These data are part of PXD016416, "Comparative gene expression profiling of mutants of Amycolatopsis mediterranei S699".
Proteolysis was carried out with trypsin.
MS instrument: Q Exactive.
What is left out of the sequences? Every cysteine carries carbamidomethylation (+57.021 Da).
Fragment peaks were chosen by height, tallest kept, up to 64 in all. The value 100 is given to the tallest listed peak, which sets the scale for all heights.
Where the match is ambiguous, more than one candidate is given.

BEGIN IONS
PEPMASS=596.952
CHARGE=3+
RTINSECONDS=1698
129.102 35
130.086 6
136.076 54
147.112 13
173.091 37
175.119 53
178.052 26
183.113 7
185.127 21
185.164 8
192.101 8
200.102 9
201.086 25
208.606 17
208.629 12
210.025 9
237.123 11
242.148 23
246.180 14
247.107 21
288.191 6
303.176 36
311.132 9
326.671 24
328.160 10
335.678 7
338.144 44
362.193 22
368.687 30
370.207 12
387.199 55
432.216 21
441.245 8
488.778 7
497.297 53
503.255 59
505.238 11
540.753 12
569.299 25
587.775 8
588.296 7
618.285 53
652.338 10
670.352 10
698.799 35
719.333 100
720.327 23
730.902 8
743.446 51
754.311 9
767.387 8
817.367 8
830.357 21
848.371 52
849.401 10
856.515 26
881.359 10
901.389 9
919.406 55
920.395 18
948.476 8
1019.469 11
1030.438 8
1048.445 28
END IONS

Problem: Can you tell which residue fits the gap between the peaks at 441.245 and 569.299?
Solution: The residue matching the gap of 128.054 is glutamine (Q), residue mass 128.059.

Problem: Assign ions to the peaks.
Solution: 719.333 [y6]; 503.255 [y4]; 919.406 [y8]; 618.285 [y5]; 175.119 [y1]; 848.371 [y7]; 173.091 [int. TA]; 303.176 [y2]; 1048.445 [y9]; 569.299 [b5]; 201.086 [int. AE]; 242.148 [b2]; 432.216 [y3]; 830.357 [y7-H2O]; 370.207 [b3]; 670.352 [b6]; 652.338 [b6-H2O]; 328.160 [int. QQA]; 200.102 [int. QA]; 901.389 [y8-H2O]; 1030.438 [y9-H2O]; 441.245 [b4]

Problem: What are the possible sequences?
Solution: LQQAQTAEAETDAEQR [near certain]

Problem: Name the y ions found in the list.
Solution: y1, y2, y3, y4, y5, y6, y7, y8 and y9.

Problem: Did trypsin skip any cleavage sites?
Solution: The peptide contains none.

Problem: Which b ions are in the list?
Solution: b2, b3, b4, b5 and b6.